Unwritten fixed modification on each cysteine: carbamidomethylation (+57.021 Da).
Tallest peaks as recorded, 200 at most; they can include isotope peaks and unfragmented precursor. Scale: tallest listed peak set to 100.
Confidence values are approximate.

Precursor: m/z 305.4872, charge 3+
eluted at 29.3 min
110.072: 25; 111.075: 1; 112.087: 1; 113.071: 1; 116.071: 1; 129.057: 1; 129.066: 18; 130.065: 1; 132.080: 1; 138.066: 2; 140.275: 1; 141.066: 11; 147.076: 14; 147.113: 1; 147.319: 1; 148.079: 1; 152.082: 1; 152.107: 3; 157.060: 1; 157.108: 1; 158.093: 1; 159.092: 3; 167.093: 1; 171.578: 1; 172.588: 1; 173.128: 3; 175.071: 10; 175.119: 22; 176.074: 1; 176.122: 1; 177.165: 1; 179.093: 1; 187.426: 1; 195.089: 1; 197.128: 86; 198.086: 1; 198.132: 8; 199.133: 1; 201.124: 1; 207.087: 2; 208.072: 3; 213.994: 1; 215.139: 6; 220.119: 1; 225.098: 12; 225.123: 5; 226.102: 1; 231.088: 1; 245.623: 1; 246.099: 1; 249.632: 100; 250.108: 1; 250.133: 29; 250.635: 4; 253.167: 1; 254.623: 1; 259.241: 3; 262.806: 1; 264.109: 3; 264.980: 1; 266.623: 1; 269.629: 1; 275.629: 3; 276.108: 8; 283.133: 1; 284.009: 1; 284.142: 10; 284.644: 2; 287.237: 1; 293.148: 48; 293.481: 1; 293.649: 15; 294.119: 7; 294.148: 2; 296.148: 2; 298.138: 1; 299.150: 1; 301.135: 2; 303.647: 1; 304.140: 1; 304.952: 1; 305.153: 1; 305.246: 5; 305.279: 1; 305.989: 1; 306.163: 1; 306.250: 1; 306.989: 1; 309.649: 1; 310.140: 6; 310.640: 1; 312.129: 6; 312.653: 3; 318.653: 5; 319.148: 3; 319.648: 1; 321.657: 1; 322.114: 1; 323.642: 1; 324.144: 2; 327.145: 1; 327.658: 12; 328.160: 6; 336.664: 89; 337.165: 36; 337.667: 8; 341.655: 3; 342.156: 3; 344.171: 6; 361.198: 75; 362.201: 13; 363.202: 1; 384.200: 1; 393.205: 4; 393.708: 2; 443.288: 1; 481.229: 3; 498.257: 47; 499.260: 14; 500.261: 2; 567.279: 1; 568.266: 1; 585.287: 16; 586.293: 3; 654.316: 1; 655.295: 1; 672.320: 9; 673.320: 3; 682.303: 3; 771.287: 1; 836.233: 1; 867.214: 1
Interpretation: ELSSHWR (99%)
Mods: none; Formula: C40H59N13O12; Mass error: -0.9 ppm; Cleavages seen: 6 of 6; Organism: Homo sapiens; Precursor neutral mass: 913.440 Da
Identified fragments:
110.07 imm H
111.08 imm H isotope
112.09 imm R-NH3
147.08 internal SS-CO
148.08 internal SS-CO isotope
157.06 internal SS-H2O
157.11 y1-H2O
158.09 y1-NH3
159.09 imm W
172.59 y2-NH3 2+
173.13 internal LS-CO
175.07 internal SS
175.12 y1
176.07 internal SS isotope
176.12 y1 isotope
201.12 internal LS
207.09 internal SH-H2O
215.14 a2
225.10 internal SH
225.12 b2-H2O
226.10 internal SH isotope
249.63 y3 2+
250.13 y3 2+ isotope
250.64 y3 2+ 2nd isotope
284.14 y4-H2O 2+
284.64 y4-H2O 2+ isotope
293.15 y4 2+
293.65 y4 2+ isotope
294.12 internal SSH-H2O
294.15 y4 2+ 2nd isotope
296.15 internal HW-CO
312.13 internal SSH
324.14 internal HW
327.66 y5-H2O 2+
328.16 y5-H2O 2+ isotope
336.66 y5 2+
337.17 y5 2+ isotope
337.67 y5 2+ 2nd isotope
344.17 y2-NH3
361.20 y2
362.20 y2 isotope
363.20 y2 2nd isotope
384.20 y6-H2O 2+
393.21 y6 2+
393.71 y6 2+ isotope
481.23 y3-NH3
498.26 y3
499.26 y3 isotope
500.26 y3 2nd isotope
567.28 y4-H2O
568.27 y4-NH3
585.29 y4
586.29 y4 isotope
654.32 y5-H2O
655.30 y5-NH3
672.32 y5
673.32 y5 isotope

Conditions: Sample origin: Homo sapiens. Protein digestion was performed with trypsin. For these spectra the fragmentation method was HCD.